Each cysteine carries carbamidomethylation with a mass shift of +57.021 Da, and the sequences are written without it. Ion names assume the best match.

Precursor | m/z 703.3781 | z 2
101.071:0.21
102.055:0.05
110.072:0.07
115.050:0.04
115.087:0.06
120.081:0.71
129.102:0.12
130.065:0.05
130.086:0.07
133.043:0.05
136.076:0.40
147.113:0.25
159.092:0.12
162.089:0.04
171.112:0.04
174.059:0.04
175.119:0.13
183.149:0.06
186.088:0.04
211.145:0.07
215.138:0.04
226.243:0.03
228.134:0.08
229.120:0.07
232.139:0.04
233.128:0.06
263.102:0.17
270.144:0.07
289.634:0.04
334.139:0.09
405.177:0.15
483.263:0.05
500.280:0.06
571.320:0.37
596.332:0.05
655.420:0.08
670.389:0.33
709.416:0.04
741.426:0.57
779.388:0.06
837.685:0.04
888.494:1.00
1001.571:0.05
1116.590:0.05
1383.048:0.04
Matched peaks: 175.119: y1; 500.280: y4; 571.320: y5; 670.389: y6; 741.426: y7; 888.494: y8; 1001.571: y9; 405.177: b4; 115.087: a2; 171.112: int. AV; 229.120: int. DI; 263.102: int. FD; 334.139: int. AFD; 102.055: immonium E; 120.081: immonium F
First choice: AAFDIFAVAPEVR
How sure: near certain, 99%
Calculated mass: 1404.7402 Da
Matched intensity: 61%

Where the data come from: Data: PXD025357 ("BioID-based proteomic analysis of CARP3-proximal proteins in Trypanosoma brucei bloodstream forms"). The sample analysed here came from Trypanosoma brucei. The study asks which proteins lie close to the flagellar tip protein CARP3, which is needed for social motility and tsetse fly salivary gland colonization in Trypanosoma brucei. BioID streptavidin enrichment; short SDS-PAGE single band, reduction, alkylation, in-gel trypsin digest; nanoLC C18 108 min gradient on Q Exactive, positive mode, top-12 data-dependent HCD. Digested with trypsin. Source instrument: Q Exactive. Processing: isotope clusters collapsed and converted to charge 1; other peaks left as measured.